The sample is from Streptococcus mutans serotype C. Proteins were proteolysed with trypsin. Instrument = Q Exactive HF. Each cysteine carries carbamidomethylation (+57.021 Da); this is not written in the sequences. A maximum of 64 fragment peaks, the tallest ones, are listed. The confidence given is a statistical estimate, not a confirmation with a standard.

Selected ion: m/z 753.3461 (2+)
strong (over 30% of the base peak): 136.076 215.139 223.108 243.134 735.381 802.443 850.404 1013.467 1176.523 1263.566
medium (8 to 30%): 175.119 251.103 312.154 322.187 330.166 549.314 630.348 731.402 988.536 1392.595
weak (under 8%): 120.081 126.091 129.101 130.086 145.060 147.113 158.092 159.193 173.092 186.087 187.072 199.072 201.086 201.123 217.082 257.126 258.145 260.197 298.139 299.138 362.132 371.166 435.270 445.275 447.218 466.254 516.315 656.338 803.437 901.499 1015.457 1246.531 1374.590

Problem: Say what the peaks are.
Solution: 175.119 is y1 | 322.187 is y2 | 435.270 is y3 | 549.314 is y4 | 735.381 is y6 | 850.404 is y7 | 1013.467 is y8 | 1176.523 is y9 | 1263.566 is y10 | 1392.595 is y11 | 243.134 is b2 | 330.166 is b3 | 158.092 is y1-NH3 | 1246.531 is y10-NH3 | 1374.590 is y11-H2O | 312.154 is b3-H2O | 215.139 is a2 | 187.072 is int GE | 199.072 is int ES-H2O | 217.082 is int ES | 223.108 is int SY-CO | 251.103 is int SY | 120.081 is Imm-F | 136.076 is Imm-Y

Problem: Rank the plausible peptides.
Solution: IESYYDGENLFR - firm

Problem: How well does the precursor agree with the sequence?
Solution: The error is -3.8 ppm, given a calculated m/z of 753.3490.

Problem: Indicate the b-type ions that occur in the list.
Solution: b2 and b3.